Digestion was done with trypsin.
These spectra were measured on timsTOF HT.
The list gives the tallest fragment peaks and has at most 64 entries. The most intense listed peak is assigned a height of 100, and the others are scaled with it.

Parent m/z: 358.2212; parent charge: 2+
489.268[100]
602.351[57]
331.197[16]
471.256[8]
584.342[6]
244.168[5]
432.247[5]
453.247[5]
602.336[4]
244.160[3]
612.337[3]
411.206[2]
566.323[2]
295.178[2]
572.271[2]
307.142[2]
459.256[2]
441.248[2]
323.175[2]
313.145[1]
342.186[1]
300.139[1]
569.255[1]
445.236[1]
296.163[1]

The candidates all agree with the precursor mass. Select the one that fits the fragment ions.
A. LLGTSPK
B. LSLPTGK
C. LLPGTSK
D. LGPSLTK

The answer is LLGTSPK, option A. Matched fragment ions of the b and y series: 5 for A, 1 for B, 2 for C and 1 for D.

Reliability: 99%
Annotation: 244.17 -> y2, 331.20 -> y3, 432.25 -> y4, 471.26 -> y5-H2O, 489.27 -> y5, 584.34 -> y6-H2O, 602.35 -> y6